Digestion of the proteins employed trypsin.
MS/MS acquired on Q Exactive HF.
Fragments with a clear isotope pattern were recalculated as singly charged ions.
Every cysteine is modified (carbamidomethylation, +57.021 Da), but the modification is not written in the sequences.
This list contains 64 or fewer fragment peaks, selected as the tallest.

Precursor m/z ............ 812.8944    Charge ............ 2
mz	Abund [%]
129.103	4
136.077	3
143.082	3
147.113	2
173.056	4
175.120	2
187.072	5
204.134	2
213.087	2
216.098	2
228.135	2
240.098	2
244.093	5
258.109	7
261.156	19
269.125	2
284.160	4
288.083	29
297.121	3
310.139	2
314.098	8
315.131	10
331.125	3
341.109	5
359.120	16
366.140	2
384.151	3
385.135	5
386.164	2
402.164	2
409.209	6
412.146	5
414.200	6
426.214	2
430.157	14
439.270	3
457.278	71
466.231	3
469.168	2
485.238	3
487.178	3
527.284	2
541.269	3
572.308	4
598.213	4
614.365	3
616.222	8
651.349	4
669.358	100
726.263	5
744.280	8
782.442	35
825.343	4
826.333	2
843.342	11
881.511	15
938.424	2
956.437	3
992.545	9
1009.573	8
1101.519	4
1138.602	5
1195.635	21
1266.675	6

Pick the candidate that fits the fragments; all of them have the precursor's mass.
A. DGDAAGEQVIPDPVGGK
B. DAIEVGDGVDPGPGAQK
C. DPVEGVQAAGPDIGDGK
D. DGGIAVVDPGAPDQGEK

Choice A (DGDAAGEQVIPDPVGGK). b and y ions with a match: 21 for A, 2 for B, 3 for C and 3 for D.

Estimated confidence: high, 99%
Peaks accounted for:
y1	147.113
y2	204.134
y3	261.156
y5	457.278
y6	572.308
y7	669.358
y8	782.442
y9	881.511
y10	1009.573
y11	1138.602
y12	1195.635
y13	1266.675
b2	173.056
b3	288.083
b4	359.120
b5	430.157
b6	487.178
b7	616.222
b8	744.280
b9	843.342
b10	956.437
y1-H2O	129.103
y7-H2O	651.349
y10-NH3	992.545
b4-H2O	341.109
b5-H2O	412.146
b6-H2O	469.168
b7-H2O	598.213
b9-H2O	825.343
b10-H2O	938.424
a4	331.125
a5	402.164
internal-AA	143.082
internal-DA	187.072
internal-PD	213.087
internal-QV	228.135
internal-EQ-H2O	240.098
internal-GDA	244.093
internal-EQ	258.109
internal-GEQ-H2O	297.121
internal-PDP	310.139
internal-GEQ	315.131
internal-PDPV	409.209
internal-GEQV	414.200
internal-PDPVG	466.231